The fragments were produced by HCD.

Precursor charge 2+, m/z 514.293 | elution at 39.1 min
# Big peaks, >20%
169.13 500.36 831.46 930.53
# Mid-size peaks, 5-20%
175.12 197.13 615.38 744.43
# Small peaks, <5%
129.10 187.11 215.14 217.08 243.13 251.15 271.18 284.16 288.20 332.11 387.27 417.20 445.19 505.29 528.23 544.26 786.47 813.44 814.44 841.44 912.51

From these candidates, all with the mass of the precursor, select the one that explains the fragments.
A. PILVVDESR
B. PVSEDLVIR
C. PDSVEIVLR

Option B.

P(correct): 0.99
Ions assigned: 831.46 -> y7; 169.13 -> a2; 500.36 -> y4; 930.53 -> y8; 197.13 -> b2; 615.38 -> y5; 175.12 -> y1; 744.43 -> y6; 332.11 -> int. SED; 271.18 -> y2-NH3; 387.27 -> y3; 284.16 -> b3; 288.20 -> y2; 445.19 -> int. SEDL; 813.44 -> y7-H2O; 505.29 -> parent-H2O++; 912.51 -> y8-H2O; 528.23 -> b5; 217.08 -> int. SE; 187.11 -> int. VS